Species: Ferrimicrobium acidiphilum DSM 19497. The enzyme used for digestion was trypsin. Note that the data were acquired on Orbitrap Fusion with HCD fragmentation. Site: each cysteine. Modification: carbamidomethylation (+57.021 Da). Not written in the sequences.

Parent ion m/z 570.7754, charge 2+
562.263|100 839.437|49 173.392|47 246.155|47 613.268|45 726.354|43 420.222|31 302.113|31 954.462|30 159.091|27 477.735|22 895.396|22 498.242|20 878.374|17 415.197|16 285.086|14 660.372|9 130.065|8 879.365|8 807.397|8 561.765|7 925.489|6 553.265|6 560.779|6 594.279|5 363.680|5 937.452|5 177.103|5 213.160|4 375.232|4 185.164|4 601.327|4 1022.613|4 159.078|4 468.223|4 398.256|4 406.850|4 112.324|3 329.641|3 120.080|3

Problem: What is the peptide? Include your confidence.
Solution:
1. WDLLDHDAR [99%]

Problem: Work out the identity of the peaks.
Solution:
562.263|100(parent-NH3++) 839.437|49(y7) 173.392|47(unassigned) 246.155|47(y2) 613.268|45(y5) 726.354|43(y6) 420.222|31(y7++) 302.113|31(b2) 954.462|30(y8) 159.091|27(immonium W) 477.735|22(y8++) 895.396|22(b7) 498.242|20(y4) 878.374|17(unassigned) 415.197|16(b3) 285.086|14(unassigned) 660.372|9(unassigned) 130.065|8(unassigned) 879.365|8(unassigned) 807.397|8(unassigned) 561.765|7(parent-H2O++) 925.489|6(unassigned) 553.265|6(unassigned) 560.779|6(unassigned) 594.279|5(unassigned) 363.680|5(y6++) 937.452|5(unassigned) 177.103|5(unassigned) 213.160|4(unassigned) 375.232|4(unassigned) 185.164|4(unassigned) 601.327|4(unassigned) 1022.613|4(unassigned) 159.078|4(unassigned) 468.223|4(unassigned) 398.256|4(unassigned) 406.850|4(unassigned) 112.324|3(unassigned) 329.641|3(unassigned) 120.080|3(unassigned)

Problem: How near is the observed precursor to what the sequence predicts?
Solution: Calculation gives m/z 570.7753, hence an error of +0.2 ppm.

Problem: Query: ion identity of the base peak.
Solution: At m/z 562.263 the ion is parent-NH3++, which denotes the whole peptide after loss of ammonia.

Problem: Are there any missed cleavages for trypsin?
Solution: None.

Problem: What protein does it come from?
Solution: GTPase Der (der, A0A0D8FRW3), residues 323 to 331.